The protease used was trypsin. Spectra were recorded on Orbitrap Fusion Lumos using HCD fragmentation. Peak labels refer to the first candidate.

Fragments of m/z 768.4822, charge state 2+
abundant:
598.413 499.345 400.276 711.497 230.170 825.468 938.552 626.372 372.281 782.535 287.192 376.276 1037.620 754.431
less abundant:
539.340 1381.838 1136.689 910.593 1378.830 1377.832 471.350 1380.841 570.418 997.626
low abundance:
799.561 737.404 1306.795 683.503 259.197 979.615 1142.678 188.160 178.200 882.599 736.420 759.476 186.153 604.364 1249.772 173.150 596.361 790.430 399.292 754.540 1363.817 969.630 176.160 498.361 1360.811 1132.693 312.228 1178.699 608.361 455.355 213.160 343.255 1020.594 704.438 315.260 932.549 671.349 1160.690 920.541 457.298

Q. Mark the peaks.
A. 376.276 -> y1 +K(+229.16), 539.340 -> y2 +Y, 626.372 -> y3 +S, 754.431 -> y4 +Q, 825.468 -> y5 +A, 938.552 -> y6 +L, 1037.620 -> y7 +V, 1136.689 -> y8 +V, 1249.772 -> y9 +I, 287.192 -> b1 +(+229.16)-G, 400.276 -> b2 +I, 499.345 -> b3 +V, 598.413 -> b4 +V, 711.497 -> b5 +L, 782.535 -> b6 +A, 910.593 -> b7 +Q, 997.626 -> b8 +S, 1160.690 -> b9 +Y, 608.361 -> y3-H2O, 736.420 -> y4-H2O, 737.404 -> y4-NH3, 920.541 -> y6-H2O, 1020.594 -> y7-NH3, 979.615 -> b8-H2O, 1142.678 -> b9-H2O, 259.197 -> a1, 372.281 -> a2, 471.350 -> a3, 570.418 -> a4, 683.503 -> a5, 754.540 -> a6, 882.599 -> a7, 969.630 -> a8, 1132.693 -> a9, 759.476 -> parent-H2O^2, 213.160 -> int. IV, 312.228 -> int. IVV, 230.170 -> tag ion

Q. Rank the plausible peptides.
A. (+229.16)-GIVVLAQSYK(+229.16), 99%

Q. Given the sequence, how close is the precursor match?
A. Calculated m/z: 768.4817; error: +0.6 ppm.